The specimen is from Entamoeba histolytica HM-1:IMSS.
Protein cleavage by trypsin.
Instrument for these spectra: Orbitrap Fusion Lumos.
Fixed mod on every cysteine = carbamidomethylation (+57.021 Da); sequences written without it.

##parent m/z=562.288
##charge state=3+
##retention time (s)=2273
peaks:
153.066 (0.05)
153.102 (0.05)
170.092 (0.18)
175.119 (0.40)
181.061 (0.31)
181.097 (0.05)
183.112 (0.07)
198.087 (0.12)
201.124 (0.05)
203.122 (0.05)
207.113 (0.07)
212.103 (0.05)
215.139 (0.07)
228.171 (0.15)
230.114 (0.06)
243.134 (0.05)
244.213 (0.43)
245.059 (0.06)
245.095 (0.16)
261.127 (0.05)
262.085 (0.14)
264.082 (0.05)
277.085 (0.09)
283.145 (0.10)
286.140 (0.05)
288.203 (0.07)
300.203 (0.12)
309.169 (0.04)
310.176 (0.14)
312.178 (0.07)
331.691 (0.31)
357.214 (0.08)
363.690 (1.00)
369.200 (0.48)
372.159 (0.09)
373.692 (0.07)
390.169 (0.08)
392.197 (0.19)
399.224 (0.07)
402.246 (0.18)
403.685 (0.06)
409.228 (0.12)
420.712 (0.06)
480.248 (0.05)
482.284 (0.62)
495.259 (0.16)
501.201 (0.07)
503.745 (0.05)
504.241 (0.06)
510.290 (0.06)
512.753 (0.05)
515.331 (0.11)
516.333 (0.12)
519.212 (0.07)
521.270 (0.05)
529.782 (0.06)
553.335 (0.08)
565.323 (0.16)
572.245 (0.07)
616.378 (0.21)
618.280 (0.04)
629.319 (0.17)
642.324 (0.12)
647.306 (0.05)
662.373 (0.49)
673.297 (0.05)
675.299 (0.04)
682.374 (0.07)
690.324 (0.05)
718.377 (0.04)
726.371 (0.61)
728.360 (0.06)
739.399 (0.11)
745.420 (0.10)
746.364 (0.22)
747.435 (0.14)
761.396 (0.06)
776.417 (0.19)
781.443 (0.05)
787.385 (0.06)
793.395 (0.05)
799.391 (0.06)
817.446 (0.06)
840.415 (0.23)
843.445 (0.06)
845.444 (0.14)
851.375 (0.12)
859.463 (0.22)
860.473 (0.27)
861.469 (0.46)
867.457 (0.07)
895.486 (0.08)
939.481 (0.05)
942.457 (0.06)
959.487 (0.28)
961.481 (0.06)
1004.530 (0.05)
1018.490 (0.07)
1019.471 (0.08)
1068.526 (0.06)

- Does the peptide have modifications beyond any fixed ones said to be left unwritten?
  Yes. What should be reported: oxidation on M5 and oxidation on M10.

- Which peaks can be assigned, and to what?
  y1 = 175.119; y2 = 312.178; y3 = 369.200; y4 = 482.284; y5 = 629.319; y6 = 726.371; y6 2+ = 363.690; y7 = 840.415; y7 2+ = 420.712; y8 = 939.481; y9 = 1068.526; y13 2+ = 793.395; b2 = 228.171; b3 = 357.214; b5 2+ = 309.169; b6 2+ = 373.692; b7 = 845.444; b8 = 959.487; b8 2+ = 480.248; y5-CH4SO = 565.323; y6-CH4SO = 662.373; y6-CH4SO 2+ = 331.691; y7-CH4SO = 776.417; y9-CH4SO = 1004.530; y13-CH4SO 2+ = 761.396; b5-CH4SO = 553.335; b6-CH4SO = 682.374; b6-H2O = 728.360; b7-CH4SO = 781.443; b8-CH4SO = 895.486; b8-NH3 = 942.457; a7 = 817.446; ELM(ox)-H2O internal = 372.159; ELM(ox) internal = 390.169; ELM(ox)E internal = 519.212

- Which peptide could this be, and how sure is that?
  1. VKELM(ox)EVNPM(ox)IGHR, 0.99

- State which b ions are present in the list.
  b2, b3, b5, b6, b7 and b8.

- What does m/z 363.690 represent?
  The peak at m/z 363.690 comes from y6 2+, that is, the last 6 residues (PMIGHR), charge 2+.